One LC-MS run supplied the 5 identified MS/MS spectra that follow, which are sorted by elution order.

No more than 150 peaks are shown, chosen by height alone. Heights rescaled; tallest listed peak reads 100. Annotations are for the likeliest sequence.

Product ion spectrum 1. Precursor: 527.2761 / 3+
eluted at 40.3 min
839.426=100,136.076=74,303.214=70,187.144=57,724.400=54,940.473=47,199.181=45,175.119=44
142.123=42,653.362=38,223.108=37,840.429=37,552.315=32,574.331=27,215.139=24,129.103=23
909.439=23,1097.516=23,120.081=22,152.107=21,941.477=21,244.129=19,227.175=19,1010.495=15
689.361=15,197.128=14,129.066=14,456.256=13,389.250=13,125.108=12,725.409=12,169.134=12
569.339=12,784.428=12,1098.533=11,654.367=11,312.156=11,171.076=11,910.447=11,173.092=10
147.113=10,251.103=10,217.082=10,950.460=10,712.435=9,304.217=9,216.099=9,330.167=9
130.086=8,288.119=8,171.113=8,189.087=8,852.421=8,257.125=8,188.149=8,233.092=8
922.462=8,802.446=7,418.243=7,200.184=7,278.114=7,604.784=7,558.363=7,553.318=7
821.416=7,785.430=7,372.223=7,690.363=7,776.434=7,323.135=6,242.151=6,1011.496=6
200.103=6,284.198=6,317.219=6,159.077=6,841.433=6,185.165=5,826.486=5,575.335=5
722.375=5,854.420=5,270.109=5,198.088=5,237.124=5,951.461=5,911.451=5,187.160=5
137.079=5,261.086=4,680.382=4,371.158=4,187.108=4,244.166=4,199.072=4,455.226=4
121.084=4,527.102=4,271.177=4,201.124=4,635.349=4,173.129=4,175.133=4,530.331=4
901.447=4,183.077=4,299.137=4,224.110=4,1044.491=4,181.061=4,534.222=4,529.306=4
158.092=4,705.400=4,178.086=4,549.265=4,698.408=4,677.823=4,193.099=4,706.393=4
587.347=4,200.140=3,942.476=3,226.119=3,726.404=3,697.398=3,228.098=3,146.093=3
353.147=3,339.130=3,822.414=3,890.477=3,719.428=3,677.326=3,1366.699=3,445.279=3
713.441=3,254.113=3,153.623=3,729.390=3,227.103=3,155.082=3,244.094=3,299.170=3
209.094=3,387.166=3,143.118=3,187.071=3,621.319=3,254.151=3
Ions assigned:
mz,ion
175.119,y1
303.214,y2
418.243,y3
574.331,y5
689.361,y6
852.421,y7
909.439,y8
455.226,y8++
1010.495,y9
1097.516,y10
549.265,y10++
677.326,y13++
227.175,b2
284.198,b3
158.092,y1-NH3
604.784,y11-NH3++
552.315,b6-H2O
653.362,b7-H2O
199.181,a2
242.151,int LGA
257.125,int GAQ
136.076,imm(Y)
137.079,imm(Y) iso1
200.184,a2 iso1
304.217,y2 iso1
553.318,b6-H2O iso1
575.335,y5 iso1
654.367,b7-H2O iso1
677.823,y13++ iso1
690.363,y6 iso1
910.447,y8 iso1
911.451,y8 iso2
1011.496,y9 iso1
Proposed peptide: ILGAQSTGYDGVDKR 0.99
PTMs: none
Bonds covered: 11 of 14
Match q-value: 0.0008
Measured neutral mass: 1578.806 Da

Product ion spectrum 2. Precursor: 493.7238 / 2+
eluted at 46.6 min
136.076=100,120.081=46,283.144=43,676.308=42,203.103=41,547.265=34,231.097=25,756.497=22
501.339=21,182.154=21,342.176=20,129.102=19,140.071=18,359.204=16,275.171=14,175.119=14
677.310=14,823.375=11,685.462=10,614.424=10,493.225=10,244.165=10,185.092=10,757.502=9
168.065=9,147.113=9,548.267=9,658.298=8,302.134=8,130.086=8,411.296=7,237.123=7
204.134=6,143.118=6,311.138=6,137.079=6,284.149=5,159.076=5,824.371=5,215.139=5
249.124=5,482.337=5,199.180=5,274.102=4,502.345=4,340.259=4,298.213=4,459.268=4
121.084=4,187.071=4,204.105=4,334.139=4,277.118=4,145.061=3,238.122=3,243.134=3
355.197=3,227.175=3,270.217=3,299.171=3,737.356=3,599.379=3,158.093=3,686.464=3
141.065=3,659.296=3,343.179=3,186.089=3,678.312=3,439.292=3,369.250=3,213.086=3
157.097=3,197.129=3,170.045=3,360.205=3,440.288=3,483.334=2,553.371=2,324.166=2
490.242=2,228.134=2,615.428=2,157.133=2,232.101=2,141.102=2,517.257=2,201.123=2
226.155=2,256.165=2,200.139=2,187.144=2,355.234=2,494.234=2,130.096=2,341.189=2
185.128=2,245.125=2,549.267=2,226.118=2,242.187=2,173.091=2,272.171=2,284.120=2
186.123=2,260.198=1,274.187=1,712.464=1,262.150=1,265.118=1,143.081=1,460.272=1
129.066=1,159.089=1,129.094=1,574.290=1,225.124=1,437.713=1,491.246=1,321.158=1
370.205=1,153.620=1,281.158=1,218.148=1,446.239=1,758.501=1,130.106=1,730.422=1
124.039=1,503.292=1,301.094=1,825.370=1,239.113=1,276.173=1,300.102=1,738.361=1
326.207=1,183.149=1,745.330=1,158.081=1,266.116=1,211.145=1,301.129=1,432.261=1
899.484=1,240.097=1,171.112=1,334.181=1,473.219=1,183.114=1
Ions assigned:
mz,ion
175.119,y1
262.150,y2
359.204,y3
490.242,y4
547.265,y5
676.308,y6
823.375,y7
311.138,b2
158.093,y1-NH3
245.125,y2-NH3
341.189,y3-H2O
342.176,y3-NH3
473.219,y4-NH3
658.298,y6-H2O
283.144,a2
157.097,int PS-CO
159.076,int EG-CO
185.092,int PS
187.071,int EG
249.124,int FE-CO
277.118,int FE
334.139,int FEG
120.081,imm(F)
136.076,imm(Y)
121.084,imm(F) iso1
137.079,imm(Y) iso1
284.149,a2 iso1
343.179,y3-NH3 iso1
360.205,y3 iso1
491.246,y4 iso1
548.267,y5 iso1
549.267,y5 iso2
659.296,y6-H2O iso1
677.310,y6 iso1
678.312,y6 iso2
824.371,y7 iso1
825.370,y7 iso2
Proposed peptide: YFEGMPSR 0.99
PTMs: none
Bonds covered: 7 of 7
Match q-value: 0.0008
Measured neutral mass: 985.433 Da

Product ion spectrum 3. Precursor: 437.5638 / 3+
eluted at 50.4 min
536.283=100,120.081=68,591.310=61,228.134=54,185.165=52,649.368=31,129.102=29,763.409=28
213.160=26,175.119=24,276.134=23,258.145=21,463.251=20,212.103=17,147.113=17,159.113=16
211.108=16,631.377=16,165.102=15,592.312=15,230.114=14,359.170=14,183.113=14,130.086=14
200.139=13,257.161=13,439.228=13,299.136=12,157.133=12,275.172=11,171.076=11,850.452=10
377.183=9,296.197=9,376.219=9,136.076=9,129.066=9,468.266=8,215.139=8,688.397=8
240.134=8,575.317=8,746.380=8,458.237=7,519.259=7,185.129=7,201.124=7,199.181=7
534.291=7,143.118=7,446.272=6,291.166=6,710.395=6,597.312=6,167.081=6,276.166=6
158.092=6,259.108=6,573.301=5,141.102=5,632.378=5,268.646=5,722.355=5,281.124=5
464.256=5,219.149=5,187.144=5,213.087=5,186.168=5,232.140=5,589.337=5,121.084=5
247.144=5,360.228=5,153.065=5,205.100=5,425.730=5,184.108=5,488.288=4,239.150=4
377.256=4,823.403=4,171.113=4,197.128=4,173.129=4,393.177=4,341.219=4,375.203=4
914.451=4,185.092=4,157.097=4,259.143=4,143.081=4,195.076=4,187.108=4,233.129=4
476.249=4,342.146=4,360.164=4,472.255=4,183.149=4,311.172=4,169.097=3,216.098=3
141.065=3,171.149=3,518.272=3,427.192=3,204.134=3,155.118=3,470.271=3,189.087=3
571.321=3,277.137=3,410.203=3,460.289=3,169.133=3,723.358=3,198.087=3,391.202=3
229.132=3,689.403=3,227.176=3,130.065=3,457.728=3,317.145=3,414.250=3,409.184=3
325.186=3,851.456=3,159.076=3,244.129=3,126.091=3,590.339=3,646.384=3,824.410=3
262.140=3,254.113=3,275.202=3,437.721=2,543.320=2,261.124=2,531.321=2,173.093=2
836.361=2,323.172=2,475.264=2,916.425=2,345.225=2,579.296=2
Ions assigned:
mz,ion
147.113,y1
275.172,y2
376.219,y3
463.251,y4
534.291,y5
591.310,y6
722.355,y7
823.403,y8
213.160,b2
360.228,b3
488.288,b4
589.337,b5
129.102,y1-H2O
130.086,y1-NH3
257.161,y2-H2O
258.145,y2-NH3
573.301,y6-H2O
470.271,b4-H2O
571.321,b5-H2O
185.165,a2
460.289,a4
198.087,int GAS-H2O
216.098,int GAS
299.136,int STQ-H2O
317.145,int STQ
359.170,int FQT-H2O
375.203,int VFQ
377.183,int FQT
476.249,int VFQT
120.081,imm(F)
121.084,imm(F) iso1
186.168,a2 iso1
464.256,y4 iso1
590.339,b5 iso1
592.312,y6 iso1
723.358,y7 iso1
824.410,y8 iso1
Proposed peptide: IVFQTMGASTQK 0.99
PTMs: none
Bonds covered: 10 of 11
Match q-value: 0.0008
Measured neutral mass: 1309.670 Da

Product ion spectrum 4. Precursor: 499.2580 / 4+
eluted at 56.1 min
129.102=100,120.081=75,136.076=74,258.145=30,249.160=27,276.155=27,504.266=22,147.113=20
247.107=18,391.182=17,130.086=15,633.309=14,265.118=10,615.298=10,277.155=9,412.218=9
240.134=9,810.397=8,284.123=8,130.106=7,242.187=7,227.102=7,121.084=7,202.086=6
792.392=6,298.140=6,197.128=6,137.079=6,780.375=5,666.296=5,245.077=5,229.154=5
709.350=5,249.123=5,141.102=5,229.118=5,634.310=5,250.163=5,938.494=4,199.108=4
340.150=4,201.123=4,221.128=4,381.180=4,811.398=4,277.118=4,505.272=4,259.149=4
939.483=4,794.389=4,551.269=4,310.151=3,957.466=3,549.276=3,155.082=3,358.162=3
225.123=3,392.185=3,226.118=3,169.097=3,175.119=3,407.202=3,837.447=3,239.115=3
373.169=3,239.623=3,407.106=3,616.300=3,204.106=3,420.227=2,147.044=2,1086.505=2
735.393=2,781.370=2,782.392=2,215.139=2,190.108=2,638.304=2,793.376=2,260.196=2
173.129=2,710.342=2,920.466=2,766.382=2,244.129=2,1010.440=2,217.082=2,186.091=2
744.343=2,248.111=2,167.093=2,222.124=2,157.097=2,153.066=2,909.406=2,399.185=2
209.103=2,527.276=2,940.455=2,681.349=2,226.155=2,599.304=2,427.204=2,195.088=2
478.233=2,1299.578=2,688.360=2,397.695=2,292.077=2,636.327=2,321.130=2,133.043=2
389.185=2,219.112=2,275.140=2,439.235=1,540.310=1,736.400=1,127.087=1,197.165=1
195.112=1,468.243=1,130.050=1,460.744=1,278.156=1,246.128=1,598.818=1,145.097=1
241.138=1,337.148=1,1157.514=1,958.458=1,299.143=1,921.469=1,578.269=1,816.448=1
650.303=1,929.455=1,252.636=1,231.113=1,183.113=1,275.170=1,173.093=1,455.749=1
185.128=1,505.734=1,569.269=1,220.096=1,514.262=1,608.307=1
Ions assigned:
mz,ion
147.113,y1
276.155,y2
391.182,y3
504.266,y4
252.636,y4++
633.309,y5
780.375,y6
277.155,b2
688.360,b6
129.102,y1-H2O
130.086,y1-NH3
258.145,y2-H2O
373.169,y3-H2O
615.298,y5-H2O
709.350,y12-H2O++
598.818,b11-H2O++
249.160,a2
127.087,int PG-CO
145.097,int AT-CO
155.082,int PG
173.093,int AT
199.108,int PE-CO
201.123,int LD-CO
217.082,int DE-CO
221.128,int TF-CO
226.155,int KP
227.102,int PE
229.118,int LD
231.113,int TF-H2O
242.187,int LK
245.077,int DE
249.123,int TF
277.118,int FE
284.123,int PGE
298.140,int PEA
340.150,int ELD-H2O
358.162,int ELD
399.185,int PEAT
412.218,int KPGE
120.081,imm(F)
136.076,imm(Y)
121.084,imm(F) iso1
130.106,y1-H2O iso1
137.079,imm(Y) iso1
250.163,a2 iso1
259.149,y2-H2O iso1
278.156,b2 iso1
299.143,int PEA iso1
392.185,y3 iso1
505.272,y4 iso1
616.300,y5-H2O iso1
634.310,y5 iso1
Proposed peptide: YLKPGEKPEATFELDEK 0.99
PTMs: none
Bonds covered: 8 of 16
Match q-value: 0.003
Measured neutral mass: 1993.003 Da

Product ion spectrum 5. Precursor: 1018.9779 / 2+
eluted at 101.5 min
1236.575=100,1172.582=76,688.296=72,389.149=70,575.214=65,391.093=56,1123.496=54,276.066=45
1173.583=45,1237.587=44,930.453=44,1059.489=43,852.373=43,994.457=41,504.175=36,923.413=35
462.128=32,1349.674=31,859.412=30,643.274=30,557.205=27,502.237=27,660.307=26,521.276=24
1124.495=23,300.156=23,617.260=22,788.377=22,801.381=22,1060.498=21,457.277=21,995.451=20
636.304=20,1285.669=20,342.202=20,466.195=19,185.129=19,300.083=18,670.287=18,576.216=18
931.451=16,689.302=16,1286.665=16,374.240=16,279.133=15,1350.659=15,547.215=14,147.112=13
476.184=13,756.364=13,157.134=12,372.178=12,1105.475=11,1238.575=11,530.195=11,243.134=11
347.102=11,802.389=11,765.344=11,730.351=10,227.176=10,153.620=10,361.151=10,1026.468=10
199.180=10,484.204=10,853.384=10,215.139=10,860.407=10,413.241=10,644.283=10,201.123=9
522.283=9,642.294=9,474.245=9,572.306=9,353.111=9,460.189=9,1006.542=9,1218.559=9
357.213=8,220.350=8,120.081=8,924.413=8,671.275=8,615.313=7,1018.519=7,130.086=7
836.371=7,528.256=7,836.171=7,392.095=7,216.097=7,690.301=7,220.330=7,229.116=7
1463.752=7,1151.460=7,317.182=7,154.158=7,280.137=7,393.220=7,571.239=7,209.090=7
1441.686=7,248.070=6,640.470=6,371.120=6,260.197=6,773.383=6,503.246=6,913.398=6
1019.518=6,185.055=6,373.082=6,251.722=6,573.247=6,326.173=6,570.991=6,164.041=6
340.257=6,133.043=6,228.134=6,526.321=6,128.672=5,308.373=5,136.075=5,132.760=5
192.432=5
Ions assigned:
mz,ion
147.112,y1
260.197,y2
374.240,y3
521.276,y4
636.304,y5
765.344,y6
852.373,y7
923.413,y8
994.457,y9
1123.496,y10
1236.575,y11
1349.674,y12
185.129,b2
300.156,b3
460.189,b4
575.214,b5
688.296,b6
801.381,b7
130.086,y1-NH3
357.213,y3-NH3
457.277,y4-CH4SO
572.306,y5-CH4SO
788.377,y7-CH4SO
859.412,y8-CH4SO
930.453,y9-CH4SO
1059.489,y10-CH4SO
1105.475,y10-H2O
1172.582,y11-CH4SO
1218.559,y11-H2O
1285.669,y12-CH4SO
557.205,b5-H2O
670.287,b6-H2O
157.134,a2
547.215,a5
660.307,a6
773.383,a7
340.257,int LII
342.202,int DLI
347.102,int ADC[Carbamidomethyl]
389.149,int C[Carbamidomethyl]DL
391.093,int DC[Carbamidomethyl]D
462.128,int ADC[Carbamidomethyl]D
502.237,int C[Carbamidomethyl]DLI
504.175,int DC[Carbamidomethyl]DL
133.043,imm(C(cam))
392.095,int DC[Carbamidomethyl]D iso1
522.283,y4 iso1
576.216,b5 iso1
689.302,b6 iso1
690.301,b6 iso2
802.389,b7 iso1
853.384,y7 iso1
924.413,y8 iso1
931.451,y9-CH4SO iso1
1060.498,y10-CH4SO iso1
1124.495,y10 iso1
1173.583,y11-CH4SO iso1
1237.587,y11 iso1
1286.665,y12-CH4SO iso1
Proposed peptide: LADC[Carbamidomethyl]DLIIEAASEDM[Oxidation]NIK 0.99
PTMs: carbamidomethylation on C4 and oxidation on M15
Bonds covered: 16 of 17
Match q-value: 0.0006
Measured neutral mass: 2035.941 Da

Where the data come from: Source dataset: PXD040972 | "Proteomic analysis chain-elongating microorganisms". The sample: organism: Clostridium kluyveri-dominated enrichment culture; material: cell pellet; medium: mineral medium. Digestion was done with trypsin. Instrument: Q Exactive (fragmentation by HCD).